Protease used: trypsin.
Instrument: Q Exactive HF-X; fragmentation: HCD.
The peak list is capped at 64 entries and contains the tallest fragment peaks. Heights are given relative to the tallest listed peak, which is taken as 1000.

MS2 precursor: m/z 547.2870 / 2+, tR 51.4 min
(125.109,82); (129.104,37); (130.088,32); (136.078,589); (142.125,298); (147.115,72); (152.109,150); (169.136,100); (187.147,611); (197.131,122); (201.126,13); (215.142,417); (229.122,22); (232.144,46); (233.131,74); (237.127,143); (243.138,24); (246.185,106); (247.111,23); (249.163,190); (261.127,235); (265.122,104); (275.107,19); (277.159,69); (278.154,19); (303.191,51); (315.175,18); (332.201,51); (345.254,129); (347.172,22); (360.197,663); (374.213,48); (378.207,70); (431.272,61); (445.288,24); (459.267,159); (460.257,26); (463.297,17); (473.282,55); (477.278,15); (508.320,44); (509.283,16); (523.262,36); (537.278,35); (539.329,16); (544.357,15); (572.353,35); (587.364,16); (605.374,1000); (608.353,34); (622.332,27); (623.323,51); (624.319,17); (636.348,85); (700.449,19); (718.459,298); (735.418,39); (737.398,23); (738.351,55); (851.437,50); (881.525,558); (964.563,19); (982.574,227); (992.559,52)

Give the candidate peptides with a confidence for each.
EILDYLDGR
Reliability: 0.99

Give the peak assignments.
136.078 is imm. Y | 215.142 is a2 | 232.144 is y2 | 243.138 is b2 | 347.172 is y3 | 460.257 is y4 | 623.323 is y5 | 738.351 is y6 | 851.437 is y7

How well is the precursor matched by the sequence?
Referenced to the computed m/z of 547.2798, the error is +13.1 ppm.

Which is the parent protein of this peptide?
tRNA dimethylallyltransferase (miaA, A0A2X0QGZ7, Brochothrix thermosphacta), residues 242 to 250.

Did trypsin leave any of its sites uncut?
Zero.